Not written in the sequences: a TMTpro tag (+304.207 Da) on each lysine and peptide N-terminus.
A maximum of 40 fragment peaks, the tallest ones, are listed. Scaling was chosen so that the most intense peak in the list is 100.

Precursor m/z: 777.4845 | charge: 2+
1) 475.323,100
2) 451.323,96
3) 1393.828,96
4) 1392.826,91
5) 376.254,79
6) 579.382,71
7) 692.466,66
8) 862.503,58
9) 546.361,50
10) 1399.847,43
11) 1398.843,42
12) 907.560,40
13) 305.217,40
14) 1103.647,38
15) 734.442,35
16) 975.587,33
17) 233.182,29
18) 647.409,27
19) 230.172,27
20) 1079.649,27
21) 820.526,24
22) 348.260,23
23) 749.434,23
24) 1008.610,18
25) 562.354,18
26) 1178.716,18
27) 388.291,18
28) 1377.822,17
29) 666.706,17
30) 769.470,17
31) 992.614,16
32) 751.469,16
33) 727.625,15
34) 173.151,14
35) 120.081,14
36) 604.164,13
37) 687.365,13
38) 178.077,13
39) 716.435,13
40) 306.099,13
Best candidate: AVATSQLQK
Reliability: near certain, 99%
Other possibilities: none in contention
Matched intensity: 62%; Cleavages seen: 8 of 8; Precursor neutral mass: 1552.954 Da; Order not shown by the fragments: none
Explained peaks:
  305.217 tag ion
  348.260 a1
  376.254 b1
  451.323 y1
  475.323 b2
  546.361 b3
  562.354 y2-17
  579.382 y2
  647.409 b4
  692.466 y3
  716.435 b5-18
  734.442 b5
  820.526 y4
  862.503 b6
  907.560 y5
  975.587 b7
  1008.610 y6
  1079.649 y7
  1103.647 b8
  1178.716 y8

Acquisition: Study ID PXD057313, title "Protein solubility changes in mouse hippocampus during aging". Source species: Mus musculus. The peptides come from proteins digested with trypsin. Spectra from Orbitrap Exploris 480, fragmentation method HCD.